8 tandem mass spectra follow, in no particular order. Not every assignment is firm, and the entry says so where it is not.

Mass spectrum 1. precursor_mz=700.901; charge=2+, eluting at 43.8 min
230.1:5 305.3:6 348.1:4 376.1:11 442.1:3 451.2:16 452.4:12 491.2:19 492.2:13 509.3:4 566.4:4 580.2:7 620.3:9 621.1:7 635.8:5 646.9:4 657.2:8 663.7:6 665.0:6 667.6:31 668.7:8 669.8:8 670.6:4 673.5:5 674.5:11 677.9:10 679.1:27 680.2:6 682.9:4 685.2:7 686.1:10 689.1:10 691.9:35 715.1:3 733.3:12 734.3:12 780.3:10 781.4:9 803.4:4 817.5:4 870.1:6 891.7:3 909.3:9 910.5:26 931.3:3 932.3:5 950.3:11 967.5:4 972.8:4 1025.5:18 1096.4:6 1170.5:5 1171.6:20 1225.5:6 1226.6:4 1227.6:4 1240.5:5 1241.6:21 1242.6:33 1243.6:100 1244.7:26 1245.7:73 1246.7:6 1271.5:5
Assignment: (tmtpro)-ADELSEK(tmtpro) via the M+1 peak
Estimated confidence: medium, 80%
Alternatives: another sequence or form (very low, 20%)
Ions assigned:
348.1  a1
376.1  b1
451.2  y1
491.2  b2
580.2  y2
620.3  b3
667.6  y3
668.7  y3 13C
733.3  b4
780.3  y4
909.3  y5
931.3  b6-H2O

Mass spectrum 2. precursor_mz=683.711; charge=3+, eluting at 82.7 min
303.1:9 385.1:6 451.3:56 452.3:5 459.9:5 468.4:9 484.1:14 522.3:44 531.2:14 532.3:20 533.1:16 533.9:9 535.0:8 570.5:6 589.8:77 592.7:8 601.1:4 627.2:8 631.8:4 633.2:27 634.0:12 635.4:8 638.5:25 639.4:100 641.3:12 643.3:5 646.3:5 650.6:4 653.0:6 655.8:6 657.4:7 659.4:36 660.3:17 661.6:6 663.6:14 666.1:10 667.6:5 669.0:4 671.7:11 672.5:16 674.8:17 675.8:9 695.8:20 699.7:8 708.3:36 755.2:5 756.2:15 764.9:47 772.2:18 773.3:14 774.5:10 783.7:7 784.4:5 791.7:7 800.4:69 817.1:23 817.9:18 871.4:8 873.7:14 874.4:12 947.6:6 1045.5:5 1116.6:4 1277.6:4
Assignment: (tmtpro)-LQGC(cam)TAELVLQDLQR via the M+1 peak
Estimated confidence: fairly high, 85%
Alternatives: another sequence or form (very low, 15%)
Modifications: a TMTpro tag on the N-terminus and carbamidomethylation on C4
Share of listed intensity explained: 26%
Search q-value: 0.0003
Organism: Homo sapiens
Ions assigned:
303.1  y2
468.4  b6 2+
531.2  y4
589.8  b8 2+
592.7  y10 2+
641.3  y5-H2O
643.3  y11 2+
659.4  y5
660.3  y5 13C
695.8  b10 2+
755.2  y6-NH3
772.2  y6
817.1  b12 2+
871.4  y7
873.7  b13 2+

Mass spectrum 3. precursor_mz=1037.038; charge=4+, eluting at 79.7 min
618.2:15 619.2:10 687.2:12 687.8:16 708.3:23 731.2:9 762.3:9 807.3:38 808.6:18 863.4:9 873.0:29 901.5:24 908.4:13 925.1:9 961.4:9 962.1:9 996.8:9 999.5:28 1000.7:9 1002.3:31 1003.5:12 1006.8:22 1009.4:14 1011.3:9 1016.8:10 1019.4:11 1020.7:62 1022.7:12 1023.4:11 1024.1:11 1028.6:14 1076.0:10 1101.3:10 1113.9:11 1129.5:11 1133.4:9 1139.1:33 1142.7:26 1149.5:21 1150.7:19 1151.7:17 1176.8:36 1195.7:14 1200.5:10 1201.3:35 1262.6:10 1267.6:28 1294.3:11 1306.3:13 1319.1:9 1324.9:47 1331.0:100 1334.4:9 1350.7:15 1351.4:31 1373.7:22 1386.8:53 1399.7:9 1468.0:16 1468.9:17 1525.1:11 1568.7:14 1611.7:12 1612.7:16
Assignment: (tmtpro)-SSTGAVTTSNYANWVQEK(tmtpro)PDHLFTGLIGGTNNR via the M+1 peak
Estimated confidence: low, 55%
Alternatives: (tmtpro)-SSTGAVTTSNYANWVQ(deam)EK(tmtpro)PDHLFTGLIGGTNNR (very low, 20%); (tmtpro)-SSTGAVTTSN(deam)YANWVQEK(tmtpro)PDHLFTGLIGGTNNR (very low, 10%); another sequence or form (very low, 15%)
Ions assigned under the best match:
618.2  y6
708.3  b5
731.2  y7
807.3  b6
901.5  y9
908.4  b7
1002.3  y10
1003.5  y10 13C
1009.4  b8
1022.7  y16 2+
1149.5  y11
1150.7  y11 13C
1200.5  y19 2+
1262.6  y12
1267.6  b18 2+
1350.7  y21 2+
1399.7  y13
1468.0  y23 2+
1525.1  y24 2+
1568.7  y25 2+
1611.7  y15

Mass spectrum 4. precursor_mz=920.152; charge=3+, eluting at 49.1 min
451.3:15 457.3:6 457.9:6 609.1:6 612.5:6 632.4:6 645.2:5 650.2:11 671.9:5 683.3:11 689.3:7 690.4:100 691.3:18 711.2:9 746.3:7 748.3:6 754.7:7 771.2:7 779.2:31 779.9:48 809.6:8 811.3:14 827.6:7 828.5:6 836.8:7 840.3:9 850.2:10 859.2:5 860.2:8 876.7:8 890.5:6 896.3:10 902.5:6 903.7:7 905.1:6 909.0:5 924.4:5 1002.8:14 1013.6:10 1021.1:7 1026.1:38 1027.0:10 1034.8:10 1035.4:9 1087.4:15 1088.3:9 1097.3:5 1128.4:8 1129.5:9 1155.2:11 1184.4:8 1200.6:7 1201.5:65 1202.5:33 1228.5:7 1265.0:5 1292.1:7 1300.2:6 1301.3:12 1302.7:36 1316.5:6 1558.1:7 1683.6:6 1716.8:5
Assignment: (tmtpro)-TYNAGLYNPPYSAQSHPAAK(tmtpro)
Estimated confidence: high, 99%
Modifications: a TMTpro tag on the N-terminus and a TMTpro tag on K20
Share of listed intensity explained: 53%
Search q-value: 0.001
Organism: Homo sapiens
Ions assigned:
451.3  y1
457.9  y6 2+
650.2  y15 3+ or b9 2+
683.3  b3
689.3  b10-H2O 2+
690.4  y4
691.3  y4 13C
779.2  y12 2+
811.3  b5
909.0  y14-H2O 2+
924.4  b6
1002.8  y16 2+
1026.1  b16-H2O 2+
1034.8  b16 2+
1087.4  b7
1088.3  b7 13C
1184.4  b8-NH3
1200.6  y9
1201.5  b8
1202.5  b8 13C
1716.8  b13

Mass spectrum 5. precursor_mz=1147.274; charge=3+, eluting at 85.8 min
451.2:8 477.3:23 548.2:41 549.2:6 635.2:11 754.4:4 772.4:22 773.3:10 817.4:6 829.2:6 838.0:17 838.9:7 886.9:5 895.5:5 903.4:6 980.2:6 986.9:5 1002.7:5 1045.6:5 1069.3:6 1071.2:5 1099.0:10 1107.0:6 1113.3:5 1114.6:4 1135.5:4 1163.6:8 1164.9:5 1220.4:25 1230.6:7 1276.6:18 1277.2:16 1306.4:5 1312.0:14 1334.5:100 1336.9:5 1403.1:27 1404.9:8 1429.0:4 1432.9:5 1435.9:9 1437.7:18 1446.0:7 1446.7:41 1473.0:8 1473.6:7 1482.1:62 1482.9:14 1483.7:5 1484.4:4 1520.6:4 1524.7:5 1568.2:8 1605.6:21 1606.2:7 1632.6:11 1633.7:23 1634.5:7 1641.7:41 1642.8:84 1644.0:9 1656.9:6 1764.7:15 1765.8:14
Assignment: (tmtpro)-GDGPWYYYETIDK(tmtpro)ELIDHSPK(tmtpro) via the M+1 peak
Estimated confidence: high, 99%
Modifications: a TMTpro tag on the N-terminus, a TMTpro tag on K13 and a TMTpro tag on K21
Share of listed intensity explained: 55%
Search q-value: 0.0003
Organism: Homo sapiens
Ions assigned:
451.2  y1
477.3  b2
548.2  y2
549.2  y2 13C
635.2  y3 or y11 3+
754.4  y4-H2O
772.4  y4
773.3  y4 13C
817.4  b5
838.0  y9 2+
895.5  y10 2+
1002.7  y12 2+
1099.0  b13 2+
1163.6  b14 2+
1220.4  b15 2+
1230.6  y15 2+
1276.6  b16 2+
1306.4  b8
1312.0  y16 2+
1334.5  b17 2+
1403.1  b18 2+
1404.9  y17 2+
1437.7  b19-NH3 2+ or b19-H2O 2+
1446.0  b19 2+
1482.1  y19 2+
1656.9  y9-H2O
1764.7  b12
1765.8  b12 13C

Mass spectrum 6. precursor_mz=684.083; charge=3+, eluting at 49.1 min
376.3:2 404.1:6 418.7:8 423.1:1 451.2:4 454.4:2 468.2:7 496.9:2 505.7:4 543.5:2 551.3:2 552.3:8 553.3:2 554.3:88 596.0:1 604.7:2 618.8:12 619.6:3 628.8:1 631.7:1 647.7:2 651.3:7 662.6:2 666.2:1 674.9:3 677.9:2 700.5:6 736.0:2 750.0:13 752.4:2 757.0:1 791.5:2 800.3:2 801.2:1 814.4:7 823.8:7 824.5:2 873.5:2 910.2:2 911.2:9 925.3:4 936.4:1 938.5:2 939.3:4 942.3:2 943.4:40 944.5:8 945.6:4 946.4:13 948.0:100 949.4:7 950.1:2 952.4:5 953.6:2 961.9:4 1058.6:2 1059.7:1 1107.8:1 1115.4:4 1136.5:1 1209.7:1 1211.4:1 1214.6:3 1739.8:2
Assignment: (tmtpro)-VK(tmtpro)VGN(deam)EYVTK(tmtpro)
Estimated confidence: high, 99%
Modifications: a TMTpro tag on the N-terminus, a TMTpro tag on K2, deamidation on N5 and a TMTpro tag on K10
Share of listed intensity explained: 53%
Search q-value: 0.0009
Ions assigned:
404.1  b1
418.7  b2 2+
451.2  y1
468.2  b3 2+
552.3  y2
553.3  y2 13C
554.3  b5 2+
618.8  b6 2+
651.3  y3
700.5  b7 2+
750.0  b8 2+
791.5  b9-H2O 2+
814.4  y4
823.8  y9 2+
943.4  y5
944.5  y5 13C
1058.6  y6
1059.7  y6 13C
1115.4  y7
1214.6  y8

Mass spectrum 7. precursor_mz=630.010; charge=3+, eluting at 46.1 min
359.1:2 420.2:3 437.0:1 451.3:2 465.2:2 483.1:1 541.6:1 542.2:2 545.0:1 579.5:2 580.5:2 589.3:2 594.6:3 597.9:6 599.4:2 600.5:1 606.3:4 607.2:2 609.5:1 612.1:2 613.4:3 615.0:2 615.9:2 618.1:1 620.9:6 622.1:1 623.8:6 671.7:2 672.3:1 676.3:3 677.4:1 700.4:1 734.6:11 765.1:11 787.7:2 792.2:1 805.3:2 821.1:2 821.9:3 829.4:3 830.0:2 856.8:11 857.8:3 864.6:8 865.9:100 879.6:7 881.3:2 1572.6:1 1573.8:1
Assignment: (tmtpro)-DTK(tmtpro)EEMGELAR via the M+1 peak
Estimated confidence: high, 99%
Modifications: a TMTpro tag on the N-terminus and a TMTpro tag on K3
Share of listed intensity explained: 21%
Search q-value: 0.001
Organism: Homo sapiens
Ions assigned:
420.2  b1
606.3  b5 2+
623.8  precursor-H2O 3+
676.3  y6
677.4  y6 13C
734.6  y10 2+
765.1  b8 2+
821.9  b9 2+
856.8  b10 2+

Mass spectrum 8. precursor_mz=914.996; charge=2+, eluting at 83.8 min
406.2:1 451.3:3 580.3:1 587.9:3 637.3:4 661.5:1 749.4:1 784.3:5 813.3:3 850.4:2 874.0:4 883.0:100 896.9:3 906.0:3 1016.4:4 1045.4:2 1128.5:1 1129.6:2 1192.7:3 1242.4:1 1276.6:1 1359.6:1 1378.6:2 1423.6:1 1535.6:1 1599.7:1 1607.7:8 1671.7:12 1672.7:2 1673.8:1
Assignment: (tmtpro)-TM(ox)FLTMFGEK(tmtpro)
Estimated confidence: high, 99%
Modifications: a TMTpro tag on the N-terminus, oxidation on M2 and a TMTpro tag on K10
Share of listed intensity explained: 17%
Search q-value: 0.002
Ions assigned:
406.2  b1
451.3  y1
580.3  y2
637.3  y3
784.3  y4
813.3  b4
906.0  precursor-H2O 2+
1016.4  y6
1045.4  b6
1192.7  b7
1378.6  b9

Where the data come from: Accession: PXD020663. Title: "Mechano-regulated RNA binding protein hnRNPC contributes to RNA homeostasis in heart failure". Sample origin: Homo sapiens. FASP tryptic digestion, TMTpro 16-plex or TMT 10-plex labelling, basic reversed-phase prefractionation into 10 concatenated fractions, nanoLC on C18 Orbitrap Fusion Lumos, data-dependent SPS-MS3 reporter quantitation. The digest was prepared with trypsin. The measurements used Orbitrap Fusion Lumos as the mass spectrometer and CID for fragmentation. Fragment m/z values are accurate only to about 0.5.